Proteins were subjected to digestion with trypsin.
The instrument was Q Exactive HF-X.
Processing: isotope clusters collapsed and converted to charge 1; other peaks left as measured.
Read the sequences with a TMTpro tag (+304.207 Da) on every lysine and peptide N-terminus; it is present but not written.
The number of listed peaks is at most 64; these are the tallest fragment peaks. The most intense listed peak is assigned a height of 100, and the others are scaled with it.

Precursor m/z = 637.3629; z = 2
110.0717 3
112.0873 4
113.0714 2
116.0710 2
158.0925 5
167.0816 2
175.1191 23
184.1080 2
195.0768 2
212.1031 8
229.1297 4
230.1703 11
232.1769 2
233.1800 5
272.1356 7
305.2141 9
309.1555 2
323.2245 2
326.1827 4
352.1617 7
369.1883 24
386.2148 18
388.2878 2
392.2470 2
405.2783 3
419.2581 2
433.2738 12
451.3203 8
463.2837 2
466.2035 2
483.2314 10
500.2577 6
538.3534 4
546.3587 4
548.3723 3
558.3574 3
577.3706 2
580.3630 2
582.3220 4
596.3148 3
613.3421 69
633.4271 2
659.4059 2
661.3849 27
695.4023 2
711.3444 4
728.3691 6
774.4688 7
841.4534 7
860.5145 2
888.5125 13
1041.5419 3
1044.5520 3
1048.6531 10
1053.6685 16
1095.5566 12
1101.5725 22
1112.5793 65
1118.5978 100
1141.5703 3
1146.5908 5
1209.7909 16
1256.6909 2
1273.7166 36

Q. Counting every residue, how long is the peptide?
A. Length: 8 residues.

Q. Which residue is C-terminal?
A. Residue: arginine (R).

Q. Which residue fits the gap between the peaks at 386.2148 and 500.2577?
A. Difference 114.0429, in line with asparagine (N) (residue mass 114.0429).

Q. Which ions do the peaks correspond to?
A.
175.1191,y(1) +R
386.2148,y(3) +PN
500.2577,y(4) +N
613.3421,y(5) +L
728.3691,y(6) +D
841.4534,y(7) +L
433.2738,b(1) +Q
546.3587,b(2) +L
661.3849,b(3) +D
774.4688,b(4) +L
888.5125,b(5) +N
158.0925,y(1)-17
272.1356,y(2)-17
369.1883,y(3)-17
483.2314,y(4)-17
596.3148,y(5)-17
711.3444,y(6)-17
405.2783,a(1)
860.5145,a(5)
1273.7166,prec
112.0873,imm. R-17
305.2141,intact tag

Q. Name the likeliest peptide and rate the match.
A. QLDLNPNR, probability 99%

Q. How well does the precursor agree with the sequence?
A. The theoretical value, m/z 637.3628, yields a relative error of +0.1 ppm.